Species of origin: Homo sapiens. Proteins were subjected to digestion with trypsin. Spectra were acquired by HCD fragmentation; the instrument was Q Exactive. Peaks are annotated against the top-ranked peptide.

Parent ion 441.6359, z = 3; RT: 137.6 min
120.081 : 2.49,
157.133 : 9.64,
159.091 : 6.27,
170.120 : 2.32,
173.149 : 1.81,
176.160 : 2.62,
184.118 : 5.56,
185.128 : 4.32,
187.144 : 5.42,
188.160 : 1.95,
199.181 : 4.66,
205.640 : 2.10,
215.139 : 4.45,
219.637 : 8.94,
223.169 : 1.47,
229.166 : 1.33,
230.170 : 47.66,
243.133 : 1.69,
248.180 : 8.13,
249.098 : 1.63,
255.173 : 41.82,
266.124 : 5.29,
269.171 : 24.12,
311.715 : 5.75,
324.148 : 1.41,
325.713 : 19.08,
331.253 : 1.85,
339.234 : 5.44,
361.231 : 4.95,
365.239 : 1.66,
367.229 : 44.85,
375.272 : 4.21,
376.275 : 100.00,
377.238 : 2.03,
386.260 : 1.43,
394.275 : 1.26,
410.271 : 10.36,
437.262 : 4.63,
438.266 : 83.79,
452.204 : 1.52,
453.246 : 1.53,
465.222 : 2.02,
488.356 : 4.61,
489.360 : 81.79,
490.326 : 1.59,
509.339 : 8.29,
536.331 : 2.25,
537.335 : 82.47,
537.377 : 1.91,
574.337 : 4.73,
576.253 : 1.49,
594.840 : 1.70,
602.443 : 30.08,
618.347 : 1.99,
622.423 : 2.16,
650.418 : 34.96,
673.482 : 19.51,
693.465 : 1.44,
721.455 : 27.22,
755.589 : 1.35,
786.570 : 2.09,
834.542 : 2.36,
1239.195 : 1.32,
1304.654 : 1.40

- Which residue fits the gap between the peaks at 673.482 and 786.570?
  That is a gap of 113.088, so it matches leucine or isoleucine (L/I) (residue mass 113.084).

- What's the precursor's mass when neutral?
  1321.886 Da = 3 × (m/z − 1.00728).

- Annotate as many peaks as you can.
  376.28 [y(1)], 438.27 [b(2)], 537.34 [b(3)], 489.36 [y(2)], 230.17 [cleaved tag], 367.23 [b(1)], 650.42 [b(4)], 602.44 [y(3)], 721.46 [b(5)], 269.17 [b(3)²⁺], 673.48 [y(4)], 325.71 [b(4)²⁺], 410.27 [a(2)], 157.13 [int LA-CO], 219.64 [b(2)²⁺], 509.34 [a(3)], 184.12 [b(1)²⁺], 339.23 [a(1)], 361.23 [b(5)²⁺], 185.13 [int LA], 834.54 [b(6)], 622.42 [a(4)], 786.57 [y(5)], 693.47 [a(5)]

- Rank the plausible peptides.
  [TMT6plex]-HAVLALLK[TMT6plex]
Confidence: very high

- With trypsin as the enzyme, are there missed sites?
  Zero.

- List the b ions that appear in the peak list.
  b1, b2, b3, b4, b5 and b6.

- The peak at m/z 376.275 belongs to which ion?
  Assignment for m/z 376.275: y(1), i.e. the last residue (K), charge 1+.